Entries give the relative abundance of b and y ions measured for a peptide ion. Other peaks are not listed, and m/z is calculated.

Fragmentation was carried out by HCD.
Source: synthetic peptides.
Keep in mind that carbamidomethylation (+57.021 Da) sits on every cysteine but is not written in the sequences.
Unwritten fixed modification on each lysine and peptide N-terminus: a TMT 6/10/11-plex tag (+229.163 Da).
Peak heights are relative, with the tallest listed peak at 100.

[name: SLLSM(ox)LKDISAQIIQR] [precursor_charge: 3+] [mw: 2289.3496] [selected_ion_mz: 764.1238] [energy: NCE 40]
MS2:
1) 175.119,73 = y1
2) 303.178,12 = y2
3) 317.202,53 = b1
4) 416.262,12 = y3
5) 430.286,66 = b2
6) 529.346,11 = y4
7) 543.370,49 = b3
8) 624.393,5 = b7²⁺
9) 630.402,35 = b4
10) 657.404,12 = y5
11) 681.907,18 = b8²⁺
12) 700.925,16 = y10²⁺
13) 728.441,29 = y6
14) 738.449,8 = b9²⁺
15) 757.467,21 = y11²⁺
16) 777.438,8 = b5
17) 781.965,7 = b10²⁺
18) 815.473,40 = y7
19) 817.484,11 = b11²⁺
20) 874.501,5 = y13²⁺
21) 881.513,19 = b12²⁺
22) 928.557,100 = y8
23) 938.055,4 = b13²⁺
24) 1043.584,36 = y9
25) 1058.626,4 = b15²⁺
26) 1400.842,8 = y10
$$$$

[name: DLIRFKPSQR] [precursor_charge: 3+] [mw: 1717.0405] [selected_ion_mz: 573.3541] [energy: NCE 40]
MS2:
1) 175.119,100 = y1
2) 303.178,6 = y2
3) 345.197,50 = b1
4) 364.237,15 = b4²⁺
5) 390.210,3 = y3
6) 422.764,3 = y5²⁺
7) 458.281,27 = b2
8) 487.262,28 = y4
9) 496.298,12 = y6²⁺
10) 571.365,18 = b3
11) 616.400,8 = b6²⁺
12) 630.891,5 = y8²⁺
13) 687.433,55 = y9²⁺
14) 708.442,6 = b8²⁺
15) 727.466,3 = b4
16) 772.472,77 = b9²⁺
17) 874.535,12 = b5
18) 991.589,17 = y6
$$$$

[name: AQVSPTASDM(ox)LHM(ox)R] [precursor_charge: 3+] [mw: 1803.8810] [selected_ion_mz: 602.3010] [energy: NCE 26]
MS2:
1) 175.119,23 = y1
2) 230.110,8 = y3²⁺
3) 286.652,4 = y4²⁺
4) 301.207,45 = b1
5) 322.154,13 = y2
6) 360.170,19 = y5²⁺
7) 417.683,6 = y6²⁺
8) 429.266,13 = b2
9) 459.213,22 = y3
10) 461.199,16 = y7²⁺
11) 496.718,14 = y8²⁺
12) 528.334,37 = b3
13) 572.297,17 = y4
14) 595.768,42 = y10²⁺
15) 615.366,100 = b4
16) 639.284,11 = y11²⁺
17) 719.333,10 = y5
18) 742.374,16 = b12²⁺
19) 813.467,21 = b6
20) 815.892,7 = b13²⁺
21) 834.360,20 = y6
22) 884.504,17 = b7
23) 921.392,29 = y7
24) 992.429,21 = y8
25) 1086.563,12 = b9
26) 1093.476,8 = y9
27) 1190.529,9 = y10
$$$$

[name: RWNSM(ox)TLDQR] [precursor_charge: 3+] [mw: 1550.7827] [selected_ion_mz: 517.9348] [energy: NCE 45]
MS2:
1) 175.119,24 = y1
2) 193.639,6 = b1²⁺
3) 286.679,2 = b2²⁺
4) 303.178,100 = y2
5) 343.700,4 = b3²⁺
6) 386.271,5 = b1
7) 387.216,7 = b4²⁺
8) 418.204,6 = y3
9) 460.734,2 = b5²⁺
10) 531.289,14 = y4
11) 572.351,2 = b2
12) 632.336,7 = y5
13) 686.394,2 = b3
14) 773.426,2 = b4
$$$$

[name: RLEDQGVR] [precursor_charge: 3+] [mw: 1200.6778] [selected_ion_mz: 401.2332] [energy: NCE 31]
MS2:
1) 175.119,100 = y1
2) 193.639,9 = b1²⁺
3) 274.187,6 = y2
4) 314.703,19 = b3²⁺
5) 331.209,24 = y3
6) 372.216,100 = b4²⁺
7) 436.245,16 = b5²⁺
8) 459.267,47 = y4
9) 464.756,46 = b6²⁺
10) 514.290,21 = b7²⁺
11) 574.294,18 = y5
12) 703.337,4 = y6
13) 743.425,4 = b4
14) 928.505,9 = b6
$$$$

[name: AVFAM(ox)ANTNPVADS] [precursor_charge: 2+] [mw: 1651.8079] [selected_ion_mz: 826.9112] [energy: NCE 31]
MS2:
1) 400.276,17 = b2
2) 488.235,100 = y5
3) 547.344,17 = b3
4) 618.381,33 = b4
5) 765.417,67 = b5
6) 836.454,33 = b6
7) 950.497,33 = b7
8) 1051.544,33 = b8
9) 1165.587,83 = b9
$$$$

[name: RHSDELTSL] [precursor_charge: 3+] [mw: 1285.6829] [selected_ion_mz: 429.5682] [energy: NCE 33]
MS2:
1) 110.071,2 = immonium H
2) 132.102,37 = y1
3) 219.134,27 = y2
4) 262.169,1 = b2²⁺
5) 305.685,2 = b3²⁺
6) 363.198,47 = b4²⁺
7) 386.271,3 = b1
8) 427.720,100 = b5²⁺
9) 484.262,44 = b6²⁺
10) 534.785,31 = b7²⁺
11) 578.301,14 = b8²⁺
12) 725.389,2 = b4
13) 854.432,5 = b5
14) 967.516,3 = b6
$$$$

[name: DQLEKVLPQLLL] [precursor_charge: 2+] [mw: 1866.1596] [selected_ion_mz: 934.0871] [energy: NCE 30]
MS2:
1) 245.186,1 = y2
2) 345.197,8 = b1
3) 473.256,2 = b2
4) 583.381,29 = y5
5) 586.358,21 = b6²⁺
6) 642.900,85 = b7²⁺
7) 691.426,6 = b8²⁺
8) 696.465,5 = y6
9) 715.382,5 = b4
10) 755.456,58 = b9²⁺
11) 811.998,99 = b10²⁺
12) 868.540,100 = b11²⁺
13) 1072.640,4 = b5
14) 1152.792,2 = y8
15) 1171.709,11 = b6
16) 1284.793,33 = b7
17) 1509.904,1 = b9
18) 1522.977,1 = y11
$$$$

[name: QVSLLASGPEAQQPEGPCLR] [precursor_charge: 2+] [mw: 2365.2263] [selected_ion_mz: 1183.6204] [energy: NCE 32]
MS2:
1) 175.119,12 = y1
2) 358.229,65 = b1
3) 457.297,53 = b2
4) 544.329,49 = b3
5) 602.308,71 = y5
6) 657.413,75 = b4
7) 770.497,100 = b5
8) 828.403,68 = y7
9) 841.534,63 = b6
10) 928.567,38 = b7
11) 956.462,16 = y8
12) 985.588,16 = b8
13) 1155.557,19 = y10
14) 1211.683,10 = b10
15) 1381.653,15 = y12
16) 1410.779,11 = b12
17) 1438.674,21 = y13
18) 1525.706,22 = y14
19) 1596.744,19 = y15
$$$$

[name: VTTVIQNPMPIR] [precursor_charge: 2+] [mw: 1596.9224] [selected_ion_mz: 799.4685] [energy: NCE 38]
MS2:
1) 175.119,61 = y1
2) 288.203,4 = y2
3) 329.239,96 = b1
4) 385.256,38 = y3
5) 430.286,42 = b2
6) 516.296,3 = y4
7) 531.334,58 = b3
8) 584.829,3 = y10²⁺
9) 613.349,48 = y5
10) 630.402,94 = b4
11) 635.353,4 = y11²⁺
12) 727.392,20 = y6
13) 743.486,66 = b5
14) 855.451,28 = y7
15) 871.545,49 = b6
16) 968.535,43 = y8
17) 985.588,57 = b7
18) 1067.603,26 = y9
19) 1082.641,6 = b8
20) 1168.651,35 = y10
21) 1213.681,13 = b9
22) 1269.698,100 = y11
$$$$

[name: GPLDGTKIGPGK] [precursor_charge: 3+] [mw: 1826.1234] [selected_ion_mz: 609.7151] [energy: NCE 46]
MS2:
1) 287.192,44 = b1
2) 376.276,22 = y1
3) 384.244,7 = b2
4) 433.297,10 = y2
5) 497.328,15 = b3
6) 529.360,5 = y6²⁺
7) 530.350,51 = y3
8) 564.345,19 = b7²⁺
9) 579.884,2 = y7²⁺
10) 587.371,100 = y4
11) 608.395,20 = y8²⁺
12) 612.355,86 = b4
13) 620.887,3 = b8²⁺
14) 649.398,4 = b9²⁺
15) 665.908,3 = y9²⁺
16) 669.377,11 = b5
17) 700.456,31 = y5
18) 770.425,16 = b6
19) 770.977,3 = y11²⁺
20) 1127.682,2 = b7
21) 1215.782,2 = y8
22) 1330.809,2 = y9
$$$$

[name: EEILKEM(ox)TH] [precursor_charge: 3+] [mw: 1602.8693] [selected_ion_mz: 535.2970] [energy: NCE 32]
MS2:
1) 156.077,100 = y1
2) 257.124,25 = y2
3) 359.213,4 = b1
4) 404.160,5 = y3
5) 488.255,19 = b2
6) 533.202,2 = y4
7) 536.344,56 = b5²⁺
8) 600.866,100 = b6²⁺
9) 623.339,3 = y8²⁺
10) 674.383,57 = b7²⁺
11) 714.424,8 = b4
12) 724.907,66 = b8²⁺
13) 890.460,4 = y5
$$$$

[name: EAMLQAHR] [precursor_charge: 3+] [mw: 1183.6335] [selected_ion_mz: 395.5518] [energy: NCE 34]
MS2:
1) 156.593,5 = y2²⁺
2) 175.119,36 = y1
3) 192.111,2 = y3²⁺
4) 312.178,12 = y2
5) 359.213,24 = b1
6) 383.215,46 = y3
7) 430.250,100 = b2
8) 511.274,42 = y4
9) 561.290,93 = b3
10) 624.358,11 = y5
11) 674.374,16 = b4
12) 802.433,2 = b5
$$$$

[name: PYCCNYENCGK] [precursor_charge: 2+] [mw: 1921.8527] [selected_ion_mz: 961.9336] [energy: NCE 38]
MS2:
1) 327.223,9 = b1
2) 376.276,41 = y1
3) 433.297,79 = y2
4) 490.286,62 = b2
5) 593.328,100 = y3
6) 650.317,51 = b3
7) 707.371,81 = y4
8) 810.348,31 = b4
9) 836.413,46 = y5
10) 924.391,78 = b5
11) 999.477,25 = y6
12) 1087.454,27 = b6
13) 1113.520,14 = y7
14) 1216.496,41 = b7
15) 1273.550,12 = y8
16) 1330.539,15 = b8
17) 1433.581,8 = y9
$$$$